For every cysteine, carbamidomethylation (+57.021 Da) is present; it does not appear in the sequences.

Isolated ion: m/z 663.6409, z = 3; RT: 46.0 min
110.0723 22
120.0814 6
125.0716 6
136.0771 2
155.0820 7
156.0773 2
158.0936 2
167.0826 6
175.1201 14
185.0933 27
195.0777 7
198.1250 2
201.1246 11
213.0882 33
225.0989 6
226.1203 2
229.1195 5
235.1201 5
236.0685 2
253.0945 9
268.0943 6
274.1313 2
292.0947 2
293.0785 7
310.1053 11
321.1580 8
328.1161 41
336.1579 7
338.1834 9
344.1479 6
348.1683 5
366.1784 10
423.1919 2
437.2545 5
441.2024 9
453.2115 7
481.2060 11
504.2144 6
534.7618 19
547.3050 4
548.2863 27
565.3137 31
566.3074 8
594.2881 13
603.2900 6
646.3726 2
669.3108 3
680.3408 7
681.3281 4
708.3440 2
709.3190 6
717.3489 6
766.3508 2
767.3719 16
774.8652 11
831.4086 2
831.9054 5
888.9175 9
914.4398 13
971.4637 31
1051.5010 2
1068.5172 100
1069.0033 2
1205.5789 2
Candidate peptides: {"DPDLDLDHPGFSDQVYR": 0.99}
Modifications: none; Elemental formula: C87H125N23O31; Calculated monoisotopic mass: 1987.8912 Da; Precursor mass error: +4.9 ppm; Bonds covered: 15 of 16; Protein: Tyrosine 3-monooxygenase (TH, P07101); Protein positions: 215-231; Protein's organism: Homo sapiens; Observed mass: 1987.901 Da; Order taken from the database: D1-P2
Ions assigned:
110.0723 22 imm H
120.0814 6 imm F
125.0716 6 ?
136.0771 2 imm Y
155.0820 7 internal-PG
156.0773 2 ?
158.0936 2 y1-NH3
167.0826 6 ?
175.1201 14 y1
185.0933 27 a2
195.0777 7 b2-H2O
198.1250 2 ?
201.1246 11 internal-DL-CO
213.0882 33 b2
225.0989 6 internal-DH-CO
226.1203 2 ?
229.1195 5 internal-DL
235.1201 5 internal-HP
236.0685 2 ?
253.0945 9 internal-DH
268.0943 6 ?
274.1313 2 ?
292.0947 2 ?
293.0785 7 ?
310.1053 11 b3-H2O
321.1580 8 y2-NH3
328.1161 41 b3
336.1579 7 ?
338.1834 9 y2
344.1479 6 internal-DLD
348.1683 5 ?
366.1784 10 internal-LDH
423.1919 2 b4-H2O
437.2545 5 y3
441.2024 9 b4
453.2115 7 ?
481.2060 11 internal-DLDH
504.2144 6 internal-PGFSD
534.7618 19 y9²⁺
547.3050 4 y4-H2O
548.2863 27 y4-NH3
565.3137 31 y4
566.3074 8 ?
594.2881 13 y10-H2O²⁺
603.2900 6 y10²⁺
646.3726 2 ?
669.3108 3 b6
680.3408 7 y5
681.3281 4 ?
708.3440 2 y12-H2O²⁺
709.3190 6 ?
717.3489 6 y12²⁺
766.3508 2 y13-NH3²⁺
767.3719 16 y6
774.8652 11 y13²⁺
831.4086 2 y14²⁺
831.9054 5 ?
888.9175 9 y15²⁺
914.4398 13 y7
971.4637 31 y8
1051.5010 2 ?
1068.5172 100 y9
1069.0033 2 ?
1205.5789 2 y10

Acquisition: Origin (species): Homo sapiens. Fragmentation was carried out by HCD.